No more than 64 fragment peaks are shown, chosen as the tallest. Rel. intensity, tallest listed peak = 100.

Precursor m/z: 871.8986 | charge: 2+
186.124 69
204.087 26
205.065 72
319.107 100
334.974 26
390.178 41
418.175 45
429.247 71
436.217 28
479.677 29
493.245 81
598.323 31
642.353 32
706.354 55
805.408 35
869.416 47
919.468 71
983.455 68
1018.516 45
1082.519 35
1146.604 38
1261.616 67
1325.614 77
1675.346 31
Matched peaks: 436.22 is y4, 493.25 is y5, 706.35 is y7, 869.42 is y8, 983.46 is y9, 1082.52 is y10, 1325.61 is y12, 205.07 is b2, 319.11 is b3, 418.18 is b4, 429.25 is y5-CH4SO, 642.35 is y7-CH4SO, 919.47 is y9-CH4SO, 1261.62 is y12-CH4SO, 390.18 is a4
Rank 1: GM[Oxidation]NVDQVNYNVGAM[Oxidation]AK
Assignment confidence: near certain, 99%
Other candidates: -
Mods: oxidation on M2 and oxidation on M14
Formula: C71H115N21O26S2
Neutral mass: 1741.783 Da

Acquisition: Sample conditions: organism: Pseudodiploria strigosa; material: coral nubbin (tissue with skeleton). Protease used: trypsin. MS/MS acquired on Orbitrap Fusion Lumos.